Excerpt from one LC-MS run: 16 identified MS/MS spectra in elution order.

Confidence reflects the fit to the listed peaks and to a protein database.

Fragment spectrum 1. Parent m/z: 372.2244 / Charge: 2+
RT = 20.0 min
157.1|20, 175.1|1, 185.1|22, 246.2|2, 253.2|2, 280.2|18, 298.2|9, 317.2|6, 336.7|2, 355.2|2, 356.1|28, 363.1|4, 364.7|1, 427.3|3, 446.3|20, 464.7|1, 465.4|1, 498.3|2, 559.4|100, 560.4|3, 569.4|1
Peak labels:
559.4 y5
185.1 b2
157.1 a2 or y1-H2O
446.3 y4
280.2 b3-H2O or y5(2+)
298.2 b3
317.2 y3
427.3 b4
560.4 y5+i
246.2 y2
498.3 b5
569.4 b6
175.1 y1
Leading candidate: AILEAAR (confidence 0.98)
Backbone bonds with an ion: 5 of 6
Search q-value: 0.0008

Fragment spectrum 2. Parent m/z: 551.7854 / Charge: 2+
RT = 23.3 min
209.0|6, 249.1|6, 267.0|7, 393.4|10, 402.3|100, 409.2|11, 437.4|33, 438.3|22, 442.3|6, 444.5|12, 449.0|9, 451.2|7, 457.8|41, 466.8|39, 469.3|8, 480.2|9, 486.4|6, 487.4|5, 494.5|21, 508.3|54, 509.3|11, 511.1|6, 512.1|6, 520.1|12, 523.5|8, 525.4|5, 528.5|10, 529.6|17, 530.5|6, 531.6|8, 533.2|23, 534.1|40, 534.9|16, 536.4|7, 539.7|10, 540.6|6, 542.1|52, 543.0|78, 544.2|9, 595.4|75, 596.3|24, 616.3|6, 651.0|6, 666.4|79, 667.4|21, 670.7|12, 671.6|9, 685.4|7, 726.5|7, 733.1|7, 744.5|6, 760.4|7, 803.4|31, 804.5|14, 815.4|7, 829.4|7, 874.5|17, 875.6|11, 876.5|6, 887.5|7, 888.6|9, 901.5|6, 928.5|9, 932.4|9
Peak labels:
402.3 y7(2+)
666.4 y6
543.0 p-H2O(2+)
595.4 y5
508.3 y4 or b5
466.8 y8(2+)
437.4 b4
803.4 y7
596.3 y5+i
667.4 y6+i
804.5 y7+i
409.2 a4
932.4 y8
928.5 b9
523.5 y9(2+)
451.2 y3
815.4 b8
Leading candidate: GLEHASGYIR (confidence 0.99)
Backbone bonds with an ion: 8 of 9
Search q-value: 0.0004

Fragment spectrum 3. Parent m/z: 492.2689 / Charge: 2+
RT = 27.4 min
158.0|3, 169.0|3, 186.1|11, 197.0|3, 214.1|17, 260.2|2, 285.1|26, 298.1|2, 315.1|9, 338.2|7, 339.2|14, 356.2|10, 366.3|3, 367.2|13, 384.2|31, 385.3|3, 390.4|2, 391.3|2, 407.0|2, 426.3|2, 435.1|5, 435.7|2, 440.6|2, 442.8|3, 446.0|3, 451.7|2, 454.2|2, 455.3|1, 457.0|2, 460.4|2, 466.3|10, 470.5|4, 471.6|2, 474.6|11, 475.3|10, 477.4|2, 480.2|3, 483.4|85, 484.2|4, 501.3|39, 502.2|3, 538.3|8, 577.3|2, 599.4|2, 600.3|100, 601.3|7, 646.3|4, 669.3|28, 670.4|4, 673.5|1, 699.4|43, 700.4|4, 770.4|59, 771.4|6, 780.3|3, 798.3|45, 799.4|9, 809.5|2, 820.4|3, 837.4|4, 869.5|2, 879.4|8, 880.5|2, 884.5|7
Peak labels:
600.3 y4
770.4 y6
699.4 y5
501.3 y3
384.2 b4
285.1 b3
214.1 b2
367.2 b4-NH3
186.1 a2
356.2 a4
466.3 b5-NH3
601.3 y4+i
338.2 y2
884.5 y7
771.4 y6+i
700.4 y5+i
646.3 b6
442.8 y7(2+)
197.0 b2-NH3
366.3 b4-H2O
158.0 y1-NH3
385.3 b4+i
502.2 y3+i
809.5 b7
Leading candidate: VNAVVYYR (confidence 0.99)
Backbone bonds with an ion: 7 of 7
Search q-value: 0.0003

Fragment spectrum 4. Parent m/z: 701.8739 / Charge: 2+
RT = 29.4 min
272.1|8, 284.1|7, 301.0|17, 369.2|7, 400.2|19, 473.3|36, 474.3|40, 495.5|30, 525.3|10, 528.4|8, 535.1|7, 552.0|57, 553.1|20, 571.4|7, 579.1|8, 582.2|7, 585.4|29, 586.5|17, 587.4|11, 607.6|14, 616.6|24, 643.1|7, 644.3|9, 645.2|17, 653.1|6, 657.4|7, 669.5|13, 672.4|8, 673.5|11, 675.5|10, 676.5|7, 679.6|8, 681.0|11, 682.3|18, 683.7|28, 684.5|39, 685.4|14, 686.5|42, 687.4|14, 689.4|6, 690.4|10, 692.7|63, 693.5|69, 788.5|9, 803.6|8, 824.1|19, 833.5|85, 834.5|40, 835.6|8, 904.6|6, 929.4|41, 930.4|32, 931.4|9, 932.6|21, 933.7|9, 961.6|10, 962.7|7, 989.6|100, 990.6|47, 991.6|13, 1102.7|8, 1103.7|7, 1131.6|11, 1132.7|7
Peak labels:
989.6 y9
833.5 y7
692.7 p-H2O(2+)
552.0 y10(2+)
990.6 y9+i
686.5 y6
834.5 y7+i
495.5 y9(2+)
585.4 y5
616.6 y11(2+)
932.6 y8
400.2 y3
301.0 b3
687.4 y6+i
1131.6 b11
673.5 y12(2+)
933.7 y8+i
528.4 y4
1102.7 y10
272.1 y2
284.1 b3-NH3
1132.7 b11+i
1103.7 y10+i
689.4 a7
Leading candidate: GNEIGVFTGKQPR (confidence 0.99)
Backbone bonds with an ion: 11 of 12
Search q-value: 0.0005

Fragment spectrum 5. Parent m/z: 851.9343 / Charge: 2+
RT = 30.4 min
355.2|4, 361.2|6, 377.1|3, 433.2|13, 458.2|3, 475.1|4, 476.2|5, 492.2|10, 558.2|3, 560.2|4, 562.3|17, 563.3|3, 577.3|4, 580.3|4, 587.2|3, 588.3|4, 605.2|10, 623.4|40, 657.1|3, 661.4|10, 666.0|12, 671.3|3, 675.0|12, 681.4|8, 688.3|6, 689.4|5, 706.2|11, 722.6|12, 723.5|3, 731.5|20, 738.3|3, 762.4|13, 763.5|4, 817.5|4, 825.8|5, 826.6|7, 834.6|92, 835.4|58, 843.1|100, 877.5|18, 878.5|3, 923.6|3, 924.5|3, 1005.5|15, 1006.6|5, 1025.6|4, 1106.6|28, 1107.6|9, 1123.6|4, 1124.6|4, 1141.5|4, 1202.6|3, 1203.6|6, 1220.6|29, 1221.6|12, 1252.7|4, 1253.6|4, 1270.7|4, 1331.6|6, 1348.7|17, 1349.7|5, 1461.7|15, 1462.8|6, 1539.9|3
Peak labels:
843.1 p-H2O(2+)
1220.6 y11
1106.6 y10
731.5 y13(2+)
877.5 y8
562.3 y5
1348.7 y12
1461.7 y13
1005.5 y9
762.4 y7
433.2 y4
722.6 y13-H2O(2+)
666.0 y12-H2O(2+)
1221.6 y11+i
675.0 y12(2+)
661.4 y6
1107.6 y10+i
681.4 b6-NH3
826.6 b7
1462.8 y13+i
1331.6 y12-NH3
1203.6 y11-NH3
1349.7 y12+i
1006.6 y9+i
1123.6 b10-H2O
1253.6 b11-NH3
1252.7 b11-H2O
763.5 y7+i
580.3 b5-NH3
1141.5 b10
1270.7 b11
1025.6 b9-NH3
355.2 b3
878.5 y8+i
1202.6 y11-H2O
924.5 b8-NH3
563.3 y5+i
923.6 b8-H2O
1539.9 b14-NH3
Leading candidate: QIIQNTQDTVESQAK (confidence 0.99)
Backbone bonds with an ion: 10 of 14
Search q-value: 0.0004

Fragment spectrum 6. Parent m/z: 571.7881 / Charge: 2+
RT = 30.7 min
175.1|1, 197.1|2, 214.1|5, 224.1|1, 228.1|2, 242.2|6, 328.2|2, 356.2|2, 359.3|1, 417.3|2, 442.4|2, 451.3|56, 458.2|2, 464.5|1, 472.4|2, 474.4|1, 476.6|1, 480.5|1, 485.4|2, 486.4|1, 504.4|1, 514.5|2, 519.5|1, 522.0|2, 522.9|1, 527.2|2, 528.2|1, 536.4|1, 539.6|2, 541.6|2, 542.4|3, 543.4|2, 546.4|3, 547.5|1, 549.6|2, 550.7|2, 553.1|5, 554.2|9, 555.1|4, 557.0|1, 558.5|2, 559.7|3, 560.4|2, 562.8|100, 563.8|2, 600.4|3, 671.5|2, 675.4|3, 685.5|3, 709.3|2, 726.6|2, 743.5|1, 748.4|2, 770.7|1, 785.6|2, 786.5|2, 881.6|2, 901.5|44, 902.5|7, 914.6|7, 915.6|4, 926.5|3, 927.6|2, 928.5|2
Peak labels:
562.8 p-H2O(2+)
451.3 y7(2+) or b4-NH3
901.5 y7
902.5 y7+i
242.2 b2
546.4 y4
675.4 y5
417.3 y3
547.5 y4+i
Leading candidate: QIPEEELER (confidence 0.90)
Backbone bonds with an ion: 4 of 8
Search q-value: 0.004

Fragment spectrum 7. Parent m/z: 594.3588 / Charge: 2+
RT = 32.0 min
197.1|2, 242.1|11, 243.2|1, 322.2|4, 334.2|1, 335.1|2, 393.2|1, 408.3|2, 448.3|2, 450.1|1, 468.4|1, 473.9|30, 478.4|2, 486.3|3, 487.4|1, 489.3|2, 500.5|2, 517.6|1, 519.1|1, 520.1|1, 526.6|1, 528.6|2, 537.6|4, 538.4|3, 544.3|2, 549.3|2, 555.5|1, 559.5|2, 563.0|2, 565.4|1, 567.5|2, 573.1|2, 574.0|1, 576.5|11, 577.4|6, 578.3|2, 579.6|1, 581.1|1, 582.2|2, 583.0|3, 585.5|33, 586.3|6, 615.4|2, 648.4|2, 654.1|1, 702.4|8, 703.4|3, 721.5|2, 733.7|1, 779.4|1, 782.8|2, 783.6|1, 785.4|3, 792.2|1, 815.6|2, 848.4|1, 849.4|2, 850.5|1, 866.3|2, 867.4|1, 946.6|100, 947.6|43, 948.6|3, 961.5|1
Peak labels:
946.6 y10
947.6 y10+i
585.5 p-H2O(2+)
473.9 y10(2+)
242.1 b2
322.2 b3-NH3
849.4 y9
721.5 y7
850.5 y9+i
Leading candidate: LKPGASFLVAGK (confidence 0.90)
Backbone bonds with an ion: 3 of 11
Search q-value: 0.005

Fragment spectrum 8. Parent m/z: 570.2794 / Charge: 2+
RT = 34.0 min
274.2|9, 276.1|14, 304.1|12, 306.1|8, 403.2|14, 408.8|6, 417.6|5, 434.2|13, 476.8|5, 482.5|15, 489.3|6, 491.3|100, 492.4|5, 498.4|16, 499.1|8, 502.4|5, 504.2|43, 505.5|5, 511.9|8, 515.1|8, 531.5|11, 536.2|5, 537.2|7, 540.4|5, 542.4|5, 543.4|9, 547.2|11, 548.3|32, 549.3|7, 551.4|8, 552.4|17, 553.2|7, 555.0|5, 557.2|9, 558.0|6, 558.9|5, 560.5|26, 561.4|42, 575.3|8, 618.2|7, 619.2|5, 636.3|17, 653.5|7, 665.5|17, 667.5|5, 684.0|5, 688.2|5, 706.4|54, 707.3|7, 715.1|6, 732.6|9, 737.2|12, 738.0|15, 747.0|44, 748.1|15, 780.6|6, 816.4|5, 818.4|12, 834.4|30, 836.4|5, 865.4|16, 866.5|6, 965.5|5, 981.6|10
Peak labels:
491.3 y8(2+)
706.4 y6
504.2 y4
561.4 p-H2O(2+)
834.4 y7
636.3 b6
403.2 y3
434.2 b4
737.2 b7
304.1 y2
818.4 b8-H2O
547.2 b5-H2O
981.6 y8
306.1 b3
575.3 y5
618.2 b6-H2O
707.3 y6+i
836.4 b8
965.5 b9
816.4 y7-H2O
Leading candidate: SAFQMATVER (confidence 0.99)
Backbone bonds with an ion: 8 of 9
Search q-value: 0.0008

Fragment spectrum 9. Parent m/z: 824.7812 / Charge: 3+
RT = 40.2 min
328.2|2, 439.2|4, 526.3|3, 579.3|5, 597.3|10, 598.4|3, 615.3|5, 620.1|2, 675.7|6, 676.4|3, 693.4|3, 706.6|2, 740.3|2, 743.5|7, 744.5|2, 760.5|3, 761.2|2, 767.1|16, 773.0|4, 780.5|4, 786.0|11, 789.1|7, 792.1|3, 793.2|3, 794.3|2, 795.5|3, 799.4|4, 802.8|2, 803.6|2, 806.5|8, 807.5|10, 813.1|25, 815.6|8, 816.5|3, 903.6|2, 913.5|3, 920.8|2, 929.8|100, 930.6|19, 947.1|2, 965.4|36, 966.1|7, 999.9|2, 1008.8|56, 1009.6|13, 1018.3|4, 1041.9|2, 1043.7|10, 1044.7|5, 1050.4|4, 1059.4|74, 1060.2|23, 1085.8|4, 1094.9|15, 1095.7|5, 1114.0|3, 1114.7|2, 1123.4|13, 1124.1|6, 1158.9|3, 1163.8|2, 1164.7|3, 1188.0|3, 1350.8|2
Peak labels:
929.8 y19(2+)
1059.4 y22(2+)
1008.8 y21(2+)
965.4 y20(2+)
1094.9 y23(2+)
1123.4 y24(2+)
1043.7 y11
597.3 b8-H2O
615.3 b8
1044.7 y11+i
439.2 b6-H2O
799.4 b10
760.5 y8
598.4 b8-H2O+i
913.5 b20(2+)
526.3 b7-H2O
1158.9 y25(2+)
1163.8 b26(2+)
Leading candidate: VGAGATSAPSSVQTSKPVSLLGSSVGK (confidence 0.99)
Backbone bonds with an ion: 12 of 26
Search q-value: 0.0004

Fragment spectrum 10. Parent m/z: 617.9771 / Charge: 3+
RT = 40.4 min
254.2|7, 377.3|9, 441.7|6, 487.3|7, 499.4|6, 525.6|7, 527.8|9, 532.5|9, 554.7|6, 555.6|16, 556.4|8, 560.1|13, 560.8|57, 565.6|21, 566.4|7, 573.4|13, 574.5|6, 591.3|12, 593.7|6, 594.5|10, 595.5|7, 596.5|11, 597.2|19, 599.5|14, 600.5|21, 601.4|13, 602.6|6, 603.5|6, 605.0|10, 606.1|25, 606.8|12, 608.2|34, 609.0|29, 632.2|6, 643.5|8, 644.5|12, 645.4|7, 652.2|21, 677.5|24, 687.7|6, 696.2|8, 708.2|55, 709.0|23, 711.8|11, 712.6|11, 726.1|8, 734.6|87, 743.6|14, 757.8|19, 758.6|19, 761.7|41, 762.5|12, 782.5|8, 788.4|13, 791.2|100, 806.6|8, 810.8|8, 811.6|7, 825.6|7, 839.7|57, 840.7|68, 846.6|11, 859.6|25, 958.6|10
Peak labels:
791.2 y14(2+)
734.6 y13(2+)
840.7 y15(2+)
560.8 y15(3+)
839.7 b16(2+)
677.5 y12(2+)
594.5 y16(3+)
527.8 y14(3+)
254.2 b3-H2O
441.7 y8(2+)
Leading candidate: ATVLNNELDGAHAEIER (confidence 0.99)
Backbone bonds with an ion: 7 of 16
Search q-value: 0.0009

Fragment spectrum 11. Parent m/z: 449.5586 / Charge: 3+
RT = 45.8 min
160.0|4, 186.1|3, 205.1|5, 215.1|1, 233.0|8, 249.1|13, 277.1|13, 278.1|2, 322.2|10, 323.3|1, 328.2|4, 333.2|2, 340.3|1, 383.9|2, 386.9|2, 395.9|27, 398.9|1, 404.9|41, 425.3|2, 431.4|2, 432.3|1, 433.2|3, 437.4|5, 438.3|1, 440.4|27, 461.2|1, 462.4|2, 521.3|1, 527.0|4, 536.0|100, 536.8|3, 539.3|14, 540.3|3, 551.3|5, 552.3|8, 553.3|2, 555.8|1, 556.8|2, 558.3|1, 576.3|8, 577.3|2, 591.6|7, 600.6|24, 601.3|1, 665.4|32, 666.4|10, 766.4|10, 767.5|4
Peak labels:
536.0 y9(2+)
404.9 y7(2+)
395.9 y7-H2O(2+)
440.4 b7-H2O(2+)
600.6 y10(2+)
539.3 b4
249.1 a2
277.1 b2
527.0 y9-H2O(2+)
540.3 b4+i
433.2 y4-NH3
462.4 y8(2+)
Leading candidate: FEFDEKTGFVK (confidence 0.99)
Backbone bonds with an ion: 4 of 10
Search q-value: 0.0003

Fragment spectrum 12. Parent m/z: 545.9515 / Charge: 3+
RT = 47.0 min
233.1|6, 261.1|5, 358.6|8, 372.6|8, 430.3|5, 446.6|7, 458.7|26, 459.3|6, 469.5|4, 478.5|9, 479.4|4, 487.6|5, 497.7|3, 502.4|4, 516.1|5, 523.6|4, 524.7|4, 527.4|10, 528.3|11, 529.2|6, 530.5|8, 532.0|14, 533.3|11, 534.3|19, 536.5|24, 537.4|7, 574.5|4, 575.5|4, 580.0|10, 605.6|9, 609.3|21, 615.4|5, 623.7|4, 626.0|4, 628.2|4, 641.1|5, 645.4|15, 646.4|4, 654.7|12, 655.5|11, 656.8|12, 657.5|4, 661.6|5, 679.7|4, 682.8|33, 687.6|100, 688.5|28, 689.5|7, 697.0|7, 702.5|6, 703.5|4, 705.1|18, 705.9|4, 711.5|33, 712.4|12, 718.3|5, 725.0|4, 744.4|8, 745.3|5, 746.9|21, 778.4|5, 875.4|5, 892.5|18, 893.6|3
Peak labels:
892.5 y8
645.4 b6
532.0 y10(2+)
580.0 b11(2+)
605.6 y11(2+)
478.5 y4 or b9-H2O(2+)
744.4 b7
778.4 y7
745.3 b7+i
574.5 b5
893.6 y8+i
Leading candidate: IIAEM[Oxidation]AVNDNAAFLK (confidence 0.90)
Backbone bonds with an ion: 6 of 14
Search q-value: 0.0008

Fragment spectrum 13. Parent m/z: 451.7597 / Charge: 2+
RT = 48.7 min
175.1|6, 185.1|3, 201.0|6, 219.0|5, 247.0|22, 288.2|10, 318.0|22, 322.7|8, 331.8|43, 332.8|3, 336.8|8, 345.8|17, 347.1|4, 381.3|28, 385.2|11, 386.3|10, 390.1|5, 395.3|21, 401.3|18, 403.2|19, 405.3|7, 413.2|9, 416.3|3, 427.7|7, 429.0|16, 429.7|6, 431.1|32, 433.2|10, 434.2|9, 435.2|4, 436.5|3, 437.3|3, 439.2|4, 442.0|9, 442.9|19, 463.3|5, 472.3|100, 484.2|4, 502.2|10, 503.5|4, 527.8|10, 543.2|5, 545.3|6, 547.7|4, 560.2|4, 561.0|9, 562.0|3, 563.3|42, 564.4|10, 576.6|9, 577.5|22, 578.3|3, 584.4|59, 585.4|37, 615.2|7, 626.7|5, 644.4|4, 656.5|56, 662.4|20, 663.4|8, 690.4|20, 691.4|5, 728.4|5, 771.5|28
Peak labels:
472.3 y4
656.5 y6
585.4 y5
431.1 b4
771.5 y7
318.0 b3
247.0 b2
403.2 a4
442.9 p-H2O(2+)
401.3 y3
288.2 y2
502.2 b5
413.2 b4-H2O
615.2 b6
175.1 y1
219.0 a2
728.4 b7
484.2 b5-H2O
Leading candidate: MDAIALIR (confidence 0.99)
Backbone bonds with an ion: 7 of 7
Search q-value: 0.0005

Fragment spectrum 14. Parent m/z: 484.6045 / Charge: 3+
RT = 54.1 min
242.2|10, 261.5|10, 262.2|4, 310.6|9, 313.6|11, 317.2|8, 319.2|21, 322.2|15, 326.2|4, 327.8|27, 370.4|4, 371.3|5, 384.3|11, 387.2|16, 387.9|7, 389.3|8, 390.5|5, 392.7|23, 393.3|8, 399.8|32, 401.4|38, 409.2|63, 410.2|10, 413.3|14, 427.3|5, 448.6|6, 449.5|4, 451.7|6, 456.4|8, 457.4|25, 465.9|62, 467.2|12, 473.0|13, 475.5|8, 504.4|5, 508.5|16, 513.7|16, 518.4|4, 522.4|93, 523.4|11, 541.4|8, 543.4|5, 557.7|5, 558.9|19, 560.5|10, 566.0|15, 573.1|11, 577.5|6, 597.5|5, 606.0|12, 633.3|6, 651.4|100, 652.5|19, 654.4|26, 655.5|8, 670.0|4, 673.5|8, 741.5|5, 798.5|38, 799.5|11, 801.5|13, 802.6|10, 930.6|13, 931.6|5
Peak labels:
651.4 y5
522.4 y4
409.2 y3
465.9 b8(2+)
401.4 b7(2+)
798.5 y6
399.8 y6(2+)
327.8 b6(2+)
654.4 b6
652.5 y5+i
322.2 y2
566.0 b10(2+)
801.5 b7
930.6 b8
606.0 y10(2+)
799.5 y6+i
410.2 y3+i
242.2 b2
655.5 b6+i
456.4 y7(2+)
541.4 b5
577.5 y9(2+)
633.3 y5-H2O
427.3 b4
931.6 b8+i
326.2 y5(2+)
670.0 y11(2+)
Leading candidate: LKGQNLFEISFR (confidence 0.99)
Backbone bonds with an ion: 10 of 11
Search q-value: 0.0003

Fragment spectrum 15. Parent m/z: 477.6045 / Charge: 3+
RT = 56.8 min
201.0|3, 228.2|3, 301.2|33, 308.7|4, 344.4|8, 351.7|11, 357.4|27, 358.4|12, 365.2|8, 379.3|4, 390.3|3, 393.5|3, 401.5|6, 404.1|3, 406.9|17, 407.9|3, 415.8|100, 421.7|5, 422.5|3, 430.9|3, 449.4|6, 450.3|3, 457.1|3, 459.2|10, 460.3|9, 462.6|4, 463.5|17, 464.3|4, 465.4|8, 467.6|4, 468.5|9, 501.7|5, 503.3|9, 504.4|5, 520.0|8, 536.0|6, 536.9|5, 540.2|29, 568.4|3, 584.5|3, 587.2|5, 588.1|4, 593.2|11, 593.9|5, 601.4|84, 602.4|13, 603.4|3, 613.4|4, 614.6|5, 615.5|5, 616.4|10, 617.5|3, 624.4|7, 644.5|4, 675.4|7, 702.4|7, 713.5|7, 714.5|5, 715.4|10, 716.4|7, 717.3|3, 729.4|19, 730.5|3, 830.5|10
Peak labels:
415.8 b7(2+)
601.4 y5
301.2 y5(2+)
729.4 b6
463.5 y8-H2O(2+)
406.9 b7-H2O(2+)
351.7 y6(2+)
616.4 b5
830.5 b7
702.4 y6
228.2 b2
730.5 b6+i
617.5 b5+i
Leading candidate: VQIFQITPESIR (confidence 0.90)
Backbone bonds with an ion: 4 of 11
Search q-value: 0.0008

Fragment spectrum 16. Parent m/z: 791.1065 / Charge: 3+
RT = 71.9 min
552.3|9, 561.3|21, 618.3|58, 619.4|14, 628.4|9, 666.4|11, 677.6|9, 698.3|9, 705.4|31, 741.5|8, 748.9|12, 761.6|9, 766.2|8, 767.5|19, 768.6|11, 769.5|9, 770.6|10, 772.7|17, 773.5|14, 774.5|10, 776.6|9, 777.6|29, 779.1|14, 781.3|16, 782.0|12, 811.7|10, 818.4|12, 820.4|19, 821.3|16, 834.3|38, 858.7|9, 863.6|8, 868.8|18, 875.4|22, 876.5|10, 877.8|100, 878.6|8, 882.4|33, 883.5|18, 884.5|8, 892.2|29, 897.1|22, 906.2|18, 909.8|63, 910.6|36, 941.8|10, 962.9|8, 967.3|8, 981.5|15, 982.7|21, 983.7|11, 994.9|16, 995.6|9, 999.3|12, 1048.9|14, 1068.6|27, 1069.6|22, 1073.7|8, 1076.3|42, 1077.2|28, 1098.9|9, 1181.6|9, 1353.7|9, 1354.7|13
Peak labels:
877.8 b17(2+)
618.3 y6
834.3 b16(2+)
705.4 y7
777.6 b15(2+)
875.4 y9
561.3 y5
906.2 b18(2+)
1048.9 b21(2+)
619.4 y6+i
748.9 b14(2+)
818.4 y8
876.5 y9+i
628.4 y13(2+)
Leading candidate: IIDLSLEFGKPVALGISGPGMTR (confidence 0.90)
Backbone bonds with an ion: 7 of 22
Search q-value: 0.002

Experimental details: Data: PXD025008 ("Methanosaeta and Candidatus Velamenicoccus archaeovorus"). Experimental condition: run type: fraction series; organism: Methanosaeta and Candidatus Velamenicoccus archaeovorus (enrichment culture); material: cells; medium: methanogenic medium with limonene as carbon source; fraction: gel slice 10. Peptides were produced with trypsin as the protease. Acquisition: CID on LTQ Orbitrap Velos. Fragment m/z values are accurate only to about 0.5.